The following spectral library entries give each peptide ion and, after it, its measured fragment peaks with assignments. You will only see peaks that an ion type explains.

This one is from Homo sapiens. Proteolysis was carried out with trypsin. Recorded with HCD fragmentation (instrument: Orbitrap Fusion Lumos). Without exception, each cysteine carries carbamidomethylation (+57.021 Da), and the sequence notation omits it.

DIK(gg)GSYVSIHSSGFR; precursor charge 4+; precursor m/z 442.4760
175.118 7 y1
201.123 100 a2
225.098 5 internal HS
229.118 8 b2
336.665 17 y6-H2O^2
338.183 10 internal SIH
345.670 72 y6^2
387.197 10 internal K(gg)GS
402.212 8 y7^2
436.723 7 y8-H2O^2
445.729 42 y8^2
466.242 16 y4
495.262 37 y9^2
513.596 8 y13^3
553.274 73 y5
576.796 9 y10^2
620.313 6 y11^2
640.307 5 y12-NH3^2
648.826 10 y12^2
673.308 5 y6-NH3
690.334 63 y6
778.368 5 b6
803.424 11 y7
890.449 32 y8
989.518 7 y9
Confidence in the match: confident

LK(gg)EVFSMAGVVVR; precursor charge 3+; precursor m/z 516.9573
175.119 22 y1
257.161 7 y2-NH3
274.187 7 y2
356.229 5 b2
373.257 26 y3
472.326 12 y4
529.348 100 y5
584.343 10 b4
600.384 76 y6
800.432 13 b6-H2O
818.444 50 b6
949.485 15 b7
Confidence in the match: confident